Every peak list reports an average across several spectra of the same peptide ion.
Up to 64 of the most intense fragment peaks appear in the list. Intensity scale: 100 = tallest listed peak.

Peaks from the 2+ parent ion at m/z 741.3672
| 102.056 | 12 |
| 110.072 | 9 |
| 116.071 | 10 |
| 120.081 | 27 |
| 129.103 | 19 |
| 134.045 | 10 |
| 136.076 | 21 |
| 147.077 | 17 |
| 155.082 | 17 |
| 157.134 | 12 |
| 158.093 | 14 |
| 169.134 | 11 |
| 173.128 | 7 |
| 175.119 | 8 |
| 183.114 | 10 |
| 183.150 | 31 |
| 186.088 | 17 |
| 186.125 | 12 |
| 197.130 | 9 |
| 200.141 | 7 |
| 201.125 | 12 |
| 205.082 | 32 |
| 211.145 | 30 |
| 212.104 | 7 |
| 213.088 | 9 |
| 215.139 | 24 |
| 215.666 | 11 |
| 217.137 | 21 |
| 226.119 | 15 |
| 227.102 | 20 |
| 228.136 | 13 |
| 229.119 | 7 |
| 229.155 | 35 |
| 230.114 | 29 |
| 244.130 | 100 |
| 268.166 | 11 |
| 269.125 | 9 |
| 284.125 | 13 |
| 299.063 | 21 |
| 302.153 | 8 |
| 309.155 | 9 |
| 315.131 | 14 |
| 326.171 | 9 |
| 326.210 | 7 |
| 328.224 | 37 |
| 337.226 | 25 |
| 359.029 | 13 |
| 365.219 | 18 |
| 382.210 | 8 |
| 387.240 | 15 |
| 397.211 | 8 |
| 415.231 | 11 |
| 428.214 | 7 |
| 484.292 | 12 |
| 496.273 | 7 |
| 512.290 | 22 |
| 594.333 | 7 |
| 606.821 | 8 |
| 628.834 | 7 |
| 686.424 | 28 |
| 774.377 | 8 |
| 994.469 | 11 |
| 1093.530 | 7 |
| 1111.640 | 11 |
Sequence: NAEFLQAYGVAIAD [0.98]
Mods: none; Monoisotopic mass: 1480.7198 Da; Bond coverage: 7 of 13; Protein: Thiol peroxidase (tpx, P0A862); Position in protein: 111-124; Protein's organism: Escherichia coli
Explained peaks:
| 102.056 | 12 | <immonium E>
| 110.072 | 9 | <none>
| 116.071 | 10 | <none>
| 120.081 | 27 | <immonium F>
| 129.103 | 19 | <none>
| 134.045 | 10 | <y1+>
| 136.076 | 21 | <immonium Y>
| 147.077 | 17 | <none>
| 155.082 | 17 | <none>
| 157.134 | 12 | <none>
| 158.093 | 14 | <a2+>
| 169.134 | 11 | <none>
| 173.128 | 7 | <none>
| 175.119 | 8 | <none>
| 183.114 | 10 | <none>
| 183.150 | 31 | <none>
| 186.088 | 17 | <b2+>
| 186.125 | 12 | <none>
| 197.130 | 9 | <none>
| 200.141 | 7 | <none>
| 201.125 | 12 | <none>
| 205.082 | 32 | <y2+>
| 211.145 | 30 | <none>
| 212.104 | 7 | <none>
| 213.088 | 9 | <none>
| 215.139 | 24 | <none>
| 215.666 | 11 | <none>
| 217.137 | 21 | <none>
| 226.119 | 15 | <none>
| 227.102 | 20 | <none>
| 228.136 | 13 | <none>
| 229.119 | 7 | <none>
| 229.155 | 35 | <none>
| 230.114 | 29 | <none>
| 244.130 | 100 | <none>
| 268.166 | 11 | <none>
| 269.125 | 9 | <none>
| 284.125 | 13 | <none>
| 299.063 | 21 | <none>
| 302.153 | 8 | <none>
| 309.155 | 9 | <none>
| 315.131 | 14 | <b3+>
| 326.171 | 9 | <none>
| 326.210 | 7 | <none>
| 328.224 | 37 | <none>
| 337.226 | 25 | <none>
| 359.029 | 13 | <none>
| 365.219 | 18 | <none>
| 382.210 | 8 | <none>
| 387.240 | 15 | <none>
| 397.211 | 8 | <none>
| 415.231 | 11 | <none>
| 428.214 | 7 | <none>
| 484.292 | 12 | <none>
| 496.273 | 7 | <none>
| 512.290 | 22 | <none>
| 594.333 | 7 | <none>
| 606.821 | 8 | <none>
| 628.834 | 7 | <none>
| 686.424 | 28 | <none>
| 774.377 | 8 | <b7+>
| 994.469 | 11 | <b9+>
| 1093.530 | 7 | <b10+>
| 1111.640 | 11 | <none>

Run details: Organism: Escherichia coli. The experiment used HCD for fragmentation.